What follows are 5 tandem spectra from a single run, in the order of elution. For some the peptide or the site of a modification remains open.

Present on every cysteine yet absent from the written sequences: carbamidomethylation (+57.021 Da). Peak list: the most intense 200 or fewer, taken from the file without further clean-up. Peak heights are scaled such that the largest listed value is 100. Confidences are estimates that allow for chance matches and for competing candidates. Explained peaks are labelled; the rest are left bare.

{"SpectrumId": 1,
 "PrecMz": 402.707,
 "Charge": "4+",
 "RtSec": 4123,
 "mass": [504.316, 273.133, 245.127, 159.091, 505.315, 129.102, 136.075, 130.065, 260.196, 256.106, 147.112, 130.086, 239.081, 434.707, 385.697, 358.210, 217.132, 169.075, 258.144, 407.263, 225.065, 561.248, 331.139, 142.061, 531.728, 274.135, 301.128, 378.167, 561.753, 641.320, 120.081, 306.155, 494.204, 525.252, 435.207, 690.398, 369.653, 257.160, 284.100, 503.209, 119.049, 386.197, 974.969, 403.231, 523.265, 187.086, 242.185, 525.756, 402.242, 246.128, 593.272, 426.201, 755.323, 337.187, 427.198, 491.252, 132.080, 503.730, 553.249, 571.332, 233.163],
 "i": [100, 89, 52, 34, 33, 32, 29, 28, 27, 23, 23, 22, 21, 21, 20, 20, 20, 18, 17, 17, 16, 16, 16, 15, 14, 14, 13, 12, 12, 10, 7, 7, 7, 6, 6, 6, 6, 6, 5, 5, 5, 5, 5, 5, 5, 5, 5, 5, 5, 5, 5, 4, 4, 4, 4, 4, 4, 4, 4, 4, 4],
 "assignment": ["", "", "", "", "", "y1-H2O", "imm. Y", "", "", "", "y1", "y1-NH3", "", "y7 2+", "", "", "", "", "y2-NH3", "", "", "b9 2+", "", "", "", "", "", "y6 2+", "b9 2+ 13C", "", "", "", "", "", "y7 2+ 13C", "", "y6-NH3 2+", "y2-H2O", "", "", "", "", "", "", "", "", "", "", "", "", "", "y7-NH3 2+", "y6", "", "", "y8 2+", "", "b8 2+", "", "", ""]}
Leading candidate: NIHYVIIDDVIQK + a calcium ion in place of two protons (+37.947 Da) (site open) (high, 90%)

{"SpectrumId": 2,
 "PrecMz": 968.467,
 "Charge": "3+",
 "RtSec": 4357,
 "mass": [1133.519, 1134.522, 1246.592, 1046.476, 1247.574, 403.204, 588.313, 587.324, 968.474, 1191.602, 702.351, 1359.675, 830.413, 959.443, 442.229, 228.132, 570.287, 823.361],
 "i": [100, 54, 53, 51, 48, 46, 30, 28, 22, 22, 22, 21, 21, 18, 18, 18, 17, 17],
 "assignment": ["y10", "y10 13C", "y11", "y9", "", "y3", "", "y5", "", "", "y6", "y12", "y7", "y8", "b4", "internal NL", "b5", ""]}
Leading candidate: VDNLQVQADGSNSSQIISSEQDAINNR at M+1 (high, 85%)
Theoretical neutral mass: 2901.3700 Da
Explained intensity: 77%
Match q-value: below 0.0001

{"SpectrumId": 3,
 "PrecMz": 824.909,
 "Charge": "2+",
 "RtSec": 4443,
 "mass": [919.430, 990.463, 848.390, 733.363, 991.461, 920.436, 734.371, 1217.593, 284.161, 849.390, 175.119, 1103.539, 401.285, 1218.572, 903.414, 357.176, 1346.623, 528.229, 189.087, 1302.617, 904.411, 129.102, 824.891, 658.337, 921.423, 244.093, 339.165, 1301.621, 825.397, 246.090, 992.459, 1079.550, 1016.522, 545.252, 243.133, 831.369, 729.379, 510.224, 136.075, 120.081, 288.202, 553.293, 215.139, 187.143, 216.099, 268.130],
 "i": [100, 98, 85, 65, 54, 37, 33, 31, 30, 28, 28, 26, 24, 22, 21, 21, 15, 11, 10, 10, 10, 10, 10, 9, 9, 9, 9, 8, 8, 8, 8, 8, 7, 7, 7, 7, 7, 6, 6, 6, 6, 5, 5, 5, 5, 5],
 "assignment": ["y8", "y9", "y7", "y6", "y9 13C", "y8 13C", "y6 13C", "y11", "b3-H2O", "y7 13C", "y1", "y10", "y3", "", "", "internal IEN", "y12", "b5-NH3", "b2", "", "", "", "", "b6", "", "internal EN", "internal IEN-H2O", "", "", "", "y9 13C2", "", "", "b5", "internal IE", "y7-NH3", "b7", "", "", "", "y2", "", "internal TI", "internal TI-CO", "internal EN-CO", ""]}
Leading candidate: STIENLAAN[Deamidated]GCDLIR at M+1 (high, 90%)
Theoretical neutral mass: 1646.7934 Da
Explained intensity: 83%

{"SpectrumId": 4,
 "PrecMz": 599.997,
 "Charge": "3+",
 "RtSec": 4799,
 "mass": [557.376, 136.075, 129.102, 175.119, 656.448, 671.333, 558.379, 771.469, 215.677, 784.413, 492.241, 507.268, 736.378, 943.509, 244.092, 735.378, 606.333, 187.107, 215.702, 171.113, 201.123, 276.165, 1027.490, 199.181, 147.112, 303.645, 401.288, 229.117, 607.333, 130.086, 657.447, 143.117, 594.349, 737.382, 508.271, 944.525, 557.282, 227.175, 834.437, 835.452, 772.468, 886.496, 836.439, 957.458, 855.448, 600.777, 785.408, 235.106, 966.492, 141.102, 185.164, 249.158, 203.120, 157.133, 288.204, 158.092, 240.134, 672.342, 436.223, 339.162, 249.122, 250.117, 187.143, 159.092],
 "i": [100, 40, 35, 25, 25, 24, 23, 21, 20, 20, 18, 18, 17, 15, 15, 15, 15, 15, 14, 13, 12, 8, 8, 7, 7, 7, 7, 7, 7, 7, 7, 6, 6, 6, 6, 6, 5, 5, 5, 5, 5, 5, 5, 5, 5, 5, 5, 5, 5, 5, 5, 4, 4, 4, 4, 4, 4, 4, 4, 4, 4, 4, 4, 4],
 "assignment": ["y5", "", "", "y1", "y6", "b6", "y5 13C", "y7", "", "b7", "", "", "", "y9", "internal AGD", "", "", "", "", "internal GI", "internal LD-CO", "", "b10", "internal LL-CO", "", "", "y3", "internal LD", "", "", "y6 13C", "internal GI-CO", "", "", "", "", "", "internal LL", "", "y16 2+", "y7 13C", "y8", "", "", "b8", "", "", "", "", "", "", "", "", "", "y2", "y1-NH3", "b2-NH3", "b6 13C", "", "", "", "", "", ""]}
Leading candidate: KQLDEGIAGDN[Deamidated]VGVLLR (very high, 99%)
Theoretical neutral mass: 1796.9632 Da
Explained intensity: 52%
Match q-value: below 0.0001

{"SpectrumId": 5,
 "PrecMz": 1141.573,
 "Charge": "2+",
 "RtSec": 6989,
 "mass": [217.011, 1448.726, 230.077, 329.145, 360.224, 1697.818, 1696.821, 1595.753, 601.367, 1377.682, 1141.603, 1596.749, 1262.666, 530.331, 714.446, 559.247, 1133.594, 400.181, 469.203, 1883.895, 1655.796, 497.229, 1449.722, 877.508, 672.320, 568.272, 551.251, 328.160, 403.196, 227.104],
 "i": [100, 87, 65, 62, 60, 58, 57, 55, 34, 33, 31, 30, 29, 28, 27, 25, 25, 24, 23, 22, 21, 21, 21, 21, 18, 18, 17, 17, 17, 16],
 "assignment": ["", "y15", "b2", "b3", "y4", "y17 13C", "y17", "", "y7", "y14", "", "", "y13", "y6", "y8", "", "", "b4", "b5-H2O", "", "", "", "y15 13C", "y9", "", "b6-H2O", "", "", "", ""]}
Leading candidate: N[Deamidated]NVASVTFADNEAAYLAGIAAAK (moderate, 65%) or NN[Deamidated]VASVTFADNEAAYLAGIAAAK (very low, 30%)

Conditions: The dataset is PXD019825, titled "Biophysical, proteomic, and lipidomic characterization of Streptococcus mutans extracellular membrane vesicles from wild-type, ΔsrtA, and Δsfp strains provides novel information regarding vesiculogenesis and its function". Sample origin: Streptococcus mutans serotype C. The sample: material: cytoplasmic membrane; medium: Terleckyj defined medium; genotype: srtA deletion. The proteins had been digested by trypsin. Instrument = Q Exactive HF.